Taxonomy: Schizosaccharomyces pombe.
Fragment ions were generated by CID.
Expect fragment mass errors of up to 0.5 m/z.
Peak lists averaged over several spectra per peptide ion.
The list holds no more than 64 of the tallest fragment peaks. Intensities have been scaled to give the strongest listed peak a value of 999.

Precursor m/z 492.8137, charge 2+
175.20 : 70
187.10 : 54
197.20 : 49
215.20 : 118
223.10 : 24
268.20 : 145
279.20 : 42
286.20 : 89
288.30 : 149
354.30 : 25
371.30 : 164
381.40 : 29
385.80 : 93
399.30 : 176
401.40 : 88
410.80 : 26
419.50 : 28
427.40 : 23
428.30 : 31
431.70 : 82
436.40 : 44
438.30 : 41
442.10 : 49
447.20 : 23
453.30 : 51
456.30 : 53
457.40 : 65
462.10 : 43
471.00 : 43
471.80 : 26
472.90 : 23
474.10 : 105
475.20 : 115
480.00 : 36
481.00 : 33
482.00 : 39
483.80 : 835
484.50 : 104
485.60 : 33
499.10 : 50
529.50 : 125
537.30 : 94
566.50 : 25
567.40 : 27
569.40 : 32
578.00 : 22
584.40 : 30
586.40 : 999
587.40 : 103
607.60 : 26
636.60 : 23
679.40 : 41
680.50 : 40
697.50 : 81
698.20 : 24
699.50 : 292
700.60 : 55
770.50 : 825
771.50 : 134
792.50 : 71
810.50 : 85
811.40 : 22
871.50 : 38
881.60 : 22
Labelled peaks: y1 +R at 175.20 | y2 +L at 288.30 | y3 +L at 401.40 | y4 +Q at 529.50 | y5 +G at 586.40 | y6 +L at 699.50 | y7 +A at 770.50 | y7++ at 385.80 | y8 +T at 871.50 | b2 +LT at 215.20 | b3 +A at 286.20 | b4 +L at 399.30 | b5 +G at 456.30 | b6 +Q at 584.40 | b7 +L at 697.50 | b8 +L at 810.50 | y5-NH3 at 569.40 | b2-H2O at 197.20 | b3-H2O at 268.20 | b4-H2O at 381.40 | b5-H2O at 438.30 | b6-NH3 at 567.40 | b7-H2O at 679.40 | b8-H2O at 792.50 | a2 at 187.10 | a4 at 371.30 | a5 at 428.30 | p-H2O++ at 483.80 | y5 iso1 at 587.40 | y6 iso1 at 700.60 | y7 iso1 at 771.50 | b8 iso1 at 811.40
Top candidate: LTALGQLLR
Reliability: very strong
Modified residues: none | Molecular formula: C44H81N13O12 | Share of listed intensity explained: 78% | Bonds covered: 8 of 8 | Protein match: TATA-binding protein-associated factor mot1 (mot1, O43065) | Species: Schizosaccharomyces pombe